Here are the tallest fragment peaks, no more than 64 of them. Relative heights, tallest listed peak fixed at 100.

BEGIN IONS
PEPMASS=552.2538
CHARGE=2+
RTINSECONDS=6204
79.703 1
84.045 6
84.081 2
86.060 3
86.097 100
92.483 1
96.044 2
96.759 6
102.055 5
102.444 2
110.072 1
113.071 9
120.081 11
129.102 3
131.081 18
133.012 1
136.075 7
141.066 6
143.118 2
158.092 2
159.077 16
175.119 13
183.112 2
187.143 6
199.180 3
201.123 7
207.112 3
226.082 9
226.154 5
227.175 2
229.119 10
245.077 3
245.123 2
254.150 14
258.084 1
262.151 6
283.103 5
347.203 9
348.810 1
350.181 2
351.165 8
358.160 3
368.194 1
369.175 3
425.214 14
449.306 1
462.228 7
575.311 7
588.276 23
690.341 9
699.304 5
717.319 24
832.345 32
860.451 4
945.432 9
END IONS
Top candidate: GTLDEYYSR (0.99)
Chemical formula: C48H70N12O18
Theoretical neutral mass: 1102.4931 Da
Precursor error: -0.1 ppm
Backbone bonds with an ion: 7 of 8
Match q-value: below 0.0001
Protein match: Vacuolar proton pump subunit B (TRIADDRAFT_32492, B3SAY3)
Protein positions: 480-488
Order not shown by the fragments: G1-T2
Fragment assignments: 84.045 [immonium E-H2O], 86.097 [immonium L/I], 102.055 [immonium E], 131.081 [a2], 136.075 [immonium Y], 141.066 [b2-H2O], 158.092 [y1-NH3], 159.077 [b2], 175.119 [y1], 201.123 [int. LD-CO], 229.119 [int. LD], 245.077 [int. DE], 245.123 [y2-NH3], 254.150 [b3-H2O], 262.151 [y2], 358.160 [int. LDE], 369.175 [b4-H2O], 425.214 [y3], 588.276 [y4], 699.304 [y5-H2O], 717.319 [y5], 832.345 [y6], 945.432 [y7]
Likely also present: ENGLDIDATR/2 at m/z 552.27, with 347.203 [y3], 462.228 [y4], 575.311 [y5], 690.341 [y6], 860.451 [y8]

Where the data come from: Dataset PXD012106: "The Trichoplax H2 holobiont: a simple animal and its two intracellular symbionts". The sample is from Trichoplax sp. H2. Experimental condition: material: whole animals. The proteins were cleaved with trypsin. Setup: Q Exactive, HCD.